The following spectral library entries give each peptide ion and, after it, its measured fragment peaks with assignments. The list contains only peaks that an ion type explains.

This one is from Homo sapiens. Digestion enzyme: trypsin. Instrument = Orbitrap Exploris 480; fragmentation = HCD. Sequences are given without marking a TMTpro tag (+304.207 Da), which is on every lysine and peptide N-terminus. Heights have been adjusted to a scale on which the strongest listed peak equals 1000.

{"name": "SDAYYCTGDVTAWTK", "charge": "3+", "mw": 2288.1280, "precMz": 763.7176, "mz": [136.076, 159.077, 159.092, 183.113, 201.124, 205.064, 267.080, 274.103, 305.215, 377.113, 392.247, 451.320, 507.273, 552.368, 578.310, 713.379, 738.447, 741.374, 809.483, 876.443, 904.437, 910.533, 1007.446, 1280.542], "I": [1000, 74, 383, 83, 101, 90, 57, 161, 318, 78, 45, 610, 171, 485, 420, 121, 296, 921, 100, 53, 386, 88, 169, 199], "label": ["immonium Y", "int. TG", "immonium W", "int. VT-H2O", "int. VT", "int. CT", "int. YC", "int. TGD", "intact tag", "int. CTGD", "b1", "y1", "b2", "y2", "b3", "a4", "y3", "b4", "y4", "a5", "b5", "y5", "b6", "b9"]}
Confidence: very high, 99%

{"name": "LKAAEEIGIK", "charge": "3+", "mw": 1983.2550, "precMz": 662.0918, "mz": [305.215, 390.304, 418.299, 433.311, 451.320, 564.404, 603.414, 621.426, 625.883, 710.937, 734.512, 850.593, 1134.671, 1250.766], "I": [763, 223, 388, 70, 1000, 264, 66, 370, 191, 130, 112, 64, 73, 76], "label": ["intact tag", "a1", "b1", "y1-H2O", "y1", "y2", "y3-H2O", "y3", "b6²⁺", "b8²⁺", "y4", "b2", "y8", "b6"]}
Confidence: very high, 99%